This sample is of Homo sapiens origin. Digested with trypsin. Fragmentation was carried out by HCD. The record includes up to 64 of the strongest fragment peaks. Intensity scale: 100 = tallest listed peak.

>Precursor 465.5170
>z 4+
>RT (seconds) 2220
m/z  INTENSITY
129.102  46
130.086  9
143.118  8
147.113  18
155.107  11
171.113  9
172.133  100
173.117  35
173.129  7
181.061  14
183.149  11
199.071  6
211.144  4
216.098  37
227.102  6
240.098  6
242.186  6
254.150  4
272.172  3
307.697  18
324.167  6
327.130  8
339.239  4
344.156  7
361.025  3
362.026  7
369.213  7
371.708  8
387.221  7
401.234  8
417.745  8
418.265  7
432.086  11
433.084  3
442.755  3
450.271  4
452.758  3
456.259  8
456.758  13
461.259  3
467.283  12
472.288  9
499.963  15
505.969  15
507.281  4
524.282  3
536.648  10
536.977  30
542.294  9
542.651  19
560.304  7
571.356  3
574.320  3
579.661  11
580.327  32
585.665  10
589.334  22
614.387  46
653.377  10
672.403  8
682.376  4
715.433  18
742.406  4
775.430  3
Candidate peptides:
  SQQPLKPQ[+0.9840]VHTPVATVK (prob. 98%)
Chemical formula: C83H139N23O25
Precursor error: +4.1 ppm
Precursor neutral mass: 1858.039 Da
Residues the ladder does not order: S1-Q2, P4-L5, P7-H10, P12-V13, A14-V16
Annotation: 129.10 [y1-H2O]; 130.09 [y1-NH3]; 147.11 [y1]; 199.07 [b2-NH3]; 216.10 [b2]; 307.70 [y6^2]; 327.13 [b3-NH3]; 339.24 [internal PLK]; 344.16 [b3]; 369.21 [internal TPVA]; 417.75 [y8-H2O^2]; 418.27 [y4]; 461.26 [prec-NH3^4]; 467.28 [y9-H2O^2]; 505.97 [y14^3]; 580.33 [y11-H2O^2]; 589.33 [y11^2]; 614.39 [y6]; 653.38 [y12^2]; 715.43 [y7]